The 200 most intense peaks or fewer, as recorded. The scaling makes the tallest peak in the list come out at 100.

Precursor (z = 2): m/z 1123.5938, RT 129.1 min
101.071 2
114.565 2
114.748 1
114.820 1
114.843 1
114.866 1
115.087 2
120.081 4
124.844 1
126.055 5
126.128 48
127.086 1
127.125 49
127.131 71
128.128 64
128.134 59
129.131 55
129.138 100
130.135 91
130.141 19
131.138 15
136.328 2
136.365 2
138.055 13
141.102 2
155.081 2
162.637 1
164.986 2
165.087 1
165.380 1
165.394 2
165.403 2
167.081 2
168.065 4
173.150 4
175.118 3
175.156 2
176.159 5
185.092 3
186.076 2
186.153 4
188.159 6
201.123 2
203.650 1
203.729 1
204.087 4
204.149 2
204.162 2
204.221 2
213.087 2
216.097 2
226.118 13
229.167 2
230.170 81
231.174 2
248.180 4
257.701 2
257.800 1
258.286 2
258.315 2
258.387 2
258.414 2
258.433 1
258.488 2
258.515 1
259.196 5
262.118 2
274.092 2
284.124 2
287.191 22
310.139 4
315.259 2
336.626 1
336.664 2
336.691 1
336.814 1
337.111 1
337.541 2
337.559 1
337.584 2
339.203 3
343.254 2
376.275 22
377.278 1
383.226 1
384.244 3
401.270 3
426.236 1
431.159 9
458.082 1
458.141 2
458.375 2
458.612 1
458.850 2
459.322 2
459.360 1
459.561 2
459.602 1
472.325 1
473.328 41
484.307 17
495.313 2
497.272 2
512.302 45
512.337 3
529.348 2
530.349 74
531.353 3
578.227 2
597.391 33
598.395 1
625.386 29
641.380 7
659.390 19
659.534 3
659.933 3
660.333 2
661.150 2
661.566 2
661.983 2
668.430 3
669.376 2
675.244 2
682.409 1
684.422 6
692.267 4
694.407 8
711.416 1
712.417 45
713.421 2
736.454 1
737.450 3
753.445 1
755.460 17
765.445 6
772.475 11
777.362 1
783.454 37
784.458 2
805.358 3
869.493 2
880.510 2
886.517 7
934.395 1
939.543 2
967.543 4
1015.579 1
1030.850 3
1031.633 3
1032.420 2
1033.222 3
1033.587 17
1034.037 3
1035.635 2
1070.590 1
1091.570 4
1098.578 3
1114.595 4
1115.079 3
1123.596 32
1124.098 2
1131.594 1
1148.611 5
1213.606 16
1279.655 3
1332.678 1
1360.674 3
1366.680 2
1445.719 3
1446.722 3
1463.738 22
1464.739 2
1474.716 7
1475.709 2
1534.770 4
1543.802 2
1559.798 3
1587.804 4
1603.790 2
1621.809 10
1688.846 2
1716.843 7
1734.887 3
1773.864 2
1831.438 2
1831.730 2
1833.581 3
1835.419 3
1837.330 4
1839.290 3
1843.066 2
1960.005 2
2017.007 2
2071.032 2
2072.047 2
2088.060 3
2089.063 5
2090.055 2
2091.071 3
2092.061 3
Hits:
#1 (tmt)-GPQISAPSMDFNLEGPK(tmt) (almost certain)
Chemical formula: C94[13C]8H162N22[15N]2O30S
Theoretical neutral mass: 2245.1818 Da
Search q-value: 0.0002
Source protein: AHNAK nucleoprotein (Ahnak, E9Q616)
Protein positions: 5224-5240
Species: Mus musculus
Observed mass: 2245.173 Da
Order taken from the database: none
Interpreted peaks:
376.28,y1
473.33,y2
530.35,y3
659.39,y4
772.48,y5
886.52,y6
1033.59,y7
1148.61,y8
1279.66,y9
1366.68,y10
1463.74,y11
1534.77,y12
1621.81,y13
1734.89,y14
1960.01,y16
287.19,b1
384.24,b2
512.30,b3
625.39,b4
712.42,b5
783.45,b6
880.51,b7
967.54,b8
1098.58,b9
1213.61,b10
1360.67,b11
1474.72,b12
1587.80,b13
1716.84,b14
1773.86,b15
512.34,y3-18
641.38,y4-18
869.49,y6-17
1015.58,y7-18
1131.59,y8-17
1445.72,y11-18
1446.72,y11-17
1603.79,y13-18
694.41,b5-18
765.45,b6-18
259.20,a1
484.31,a3
597.39,a4
684.42,a5
755.46,a6
939.54,a8
1070.59,a9
1332.68,a11
1559.80,a13
1688.85,a14
1114.60,prec-18^2
1115.08,prec-17^2
1123.60,prec^2
127.09,GP-28 internal
155.08,GP internal
167.08,PS-18 internal
185.09,PS internal
201.12,IS internal
226.12,PQ internal
262.12,FN internal
284.12,EGP internal
339.20,PQI internal
426.24,PQIS internal
431.16,PSMD internal
497.27,PQISA internal
578.23,PSMDF internal
692.27,PSMDFN internal
101.07,immonium Q
120.08,immonium F
230.17,intact tag
126.13,tag reporter
127.13,tag reporter
127.13,tag reporter
128.13,tag reporter
128.13,tag reporter
129.13,tag reporter
129.14,tag reporter
130.14,tag reporter
130.14,tag reporter
131.14,tag reporter
231.17,intact tag+i
377.28,y1+i
531.35,y3+i
598.40,a4+i
713.42,b5+i
784.46,b6+i
1124.10,prec^2+i
1464.74,y11+i
1475.71,b12+i

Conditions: The sample was sourced from Mus musculus. Sample details: material: primary lung fibroblasts; tmt channels: control, hypoosmotic, hyperosmotic, low temperature, high temperature (duplicates) mixed in one run. Protein cleavage by trypsin. Spectra were recorded on Q Exactive using HCD fragmentation.